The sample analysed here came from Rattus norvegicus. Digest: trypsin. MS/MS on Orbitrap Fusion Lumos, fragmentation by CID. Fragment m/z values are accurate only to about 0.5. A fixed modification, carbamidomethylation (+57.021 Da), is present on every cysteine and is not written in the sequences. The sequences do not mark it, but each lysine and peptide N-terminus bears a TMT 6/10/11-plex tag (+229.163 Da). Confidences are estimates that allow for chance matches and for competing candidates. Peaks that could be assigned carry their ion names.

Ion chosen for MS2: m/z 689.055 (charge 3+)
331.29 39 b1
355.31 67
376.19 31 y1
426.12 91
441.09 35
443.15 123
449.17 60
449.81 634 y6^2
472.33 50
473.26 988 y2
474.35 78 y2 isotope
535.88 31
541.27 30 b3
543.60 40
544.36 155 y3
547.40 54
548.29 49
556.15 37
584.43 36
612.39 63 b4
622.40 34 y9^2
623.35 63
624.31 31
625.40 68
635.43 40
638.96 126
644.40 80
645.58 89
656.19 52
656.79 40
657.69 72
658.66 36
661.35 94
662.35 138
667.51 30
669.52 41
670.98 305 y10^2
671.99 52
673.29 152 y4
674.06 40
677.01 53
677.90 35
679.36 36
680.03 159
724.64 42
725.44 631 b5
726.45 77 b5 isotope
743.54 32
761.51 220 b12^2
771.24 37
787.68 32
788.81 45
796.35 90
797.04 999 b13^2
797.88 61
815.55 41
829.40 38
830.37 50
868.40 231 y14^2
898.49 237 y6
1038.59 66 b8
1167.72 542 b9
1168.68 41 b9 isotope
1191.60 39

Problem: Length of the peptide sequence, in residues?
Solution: Peptide length = 15 residues.

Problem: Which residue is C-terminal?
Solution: Lysine, symbol K.

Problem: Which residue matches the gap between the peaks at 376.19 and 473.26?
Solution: The two peaks differ by 97.07; this matches proline (P), residue mass 97.05.

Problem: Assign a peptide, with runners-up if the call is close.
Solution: TPLALPSEEPQEAPK
Confidence in the match: very high

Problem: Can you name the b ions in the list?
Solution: b1, b3, b4, b5, b8, b9, b12 and b13.

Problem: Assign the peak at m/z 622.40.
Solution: At m/z 622.40: y9^2, corresponding to the last 9 residues (SEEPQEAPK), charge 2+.

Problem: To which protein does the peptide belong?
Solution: peptidylprolyl isomerase (Fkbp15, A0A8I6A7U0), residues 962 to 976.